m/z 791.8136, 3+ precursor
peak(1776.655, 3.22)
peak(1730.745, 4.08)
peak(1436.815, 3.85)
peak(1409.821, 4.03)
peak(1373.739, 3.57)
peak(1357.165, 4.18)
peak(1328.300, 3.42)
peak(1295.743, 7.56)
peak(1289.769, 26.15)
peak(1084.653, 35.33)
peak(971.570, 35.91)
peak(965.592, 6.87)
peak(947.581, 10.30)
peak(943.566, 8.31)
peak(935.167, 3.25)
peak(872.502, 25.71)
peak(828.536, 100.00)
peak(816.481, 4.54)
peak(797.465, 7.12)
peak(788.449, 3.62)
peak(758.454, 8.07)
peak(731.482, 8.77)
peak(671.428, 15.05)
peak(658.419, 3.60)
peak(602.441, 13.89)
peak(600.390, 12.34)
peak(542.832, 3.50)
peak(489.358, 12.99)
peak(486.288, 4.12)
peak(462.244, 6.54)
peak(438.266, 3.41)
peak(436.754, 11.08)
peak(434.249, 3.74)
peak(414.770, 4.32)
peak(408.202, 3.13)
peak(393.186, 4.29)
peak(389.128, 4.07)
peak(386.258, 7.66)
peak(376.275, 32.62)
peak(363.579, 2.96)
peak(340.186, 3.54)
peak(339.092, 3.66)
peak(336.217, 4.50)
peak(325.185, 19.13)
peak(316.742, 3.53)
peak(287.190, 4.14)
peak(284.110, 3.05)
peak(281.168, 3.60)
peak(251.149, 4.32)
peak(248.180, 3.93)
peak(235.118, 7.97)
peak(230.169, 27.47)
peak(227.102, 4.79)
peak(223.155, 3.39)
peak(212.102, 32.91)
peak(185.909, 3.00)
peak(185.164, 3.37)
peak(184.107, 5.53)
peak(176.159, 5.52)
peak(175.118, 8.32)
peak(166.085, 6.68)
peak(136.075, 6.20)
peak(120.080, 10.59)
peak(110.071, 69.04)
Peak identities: 110.071 -> imm(H), 184.107 -> internal PN-28, 212.102 -> internal PN, 223.155 -> internal IH-28, 227.102 -> internal PE, 230.169 -> intact tag, 235.118 -> internal HP, 251.149 -> internal IH, 287.190 -> b1, 325.185 -> internal LPN, 340.186 -> internal PEL, 376.275 -> y1, 386.258 -> b2, 414.770 -> y5(2+), 438.266 -> internal LPNI, 462.244 -> internal PNIH, 489.358 -> y2, 600.390 -> b4, 602.441 -> y3, 671.428 -> b5, 731.482 -> y4, 758.454 -> b6, 797.465 -> b7-18, 828.536 -> y5, 872.502 -> b8, 947.581 -> y6-18, 965.592 -> y6, 971.570 -> b9, 1084.653 -> b10, 1289.769 -> y9, 1295.743 -> b12
Top hit: (+229.16)-GVTIASGGVLPNIHPELLK(+229.16)
Estimated confidence: firm, 99%
Lower-ranked matches: n/a
PTMs: a TMT 6/10/11-plex tag on the N-terminus and a TMT 6/10/11-plex tag on K19
Calculated monoisotopic mass: 2372.4197 Da
Error: -0.3 ppm
Matched intensity: 79%
Source protein: Macro domain-containing protein (NEMVEDRAFT_v1g201589, A7RST0)
Position in protein: 99-117
Order taken from the database: T3-I4, P11-N12

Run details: Origin (species): Nematostella vectensis. The sample: material: decellularized mesoglea (extracellular matrix). The enzyme used for digestion was trypsin. Mass spectrometer used: Q Exactive.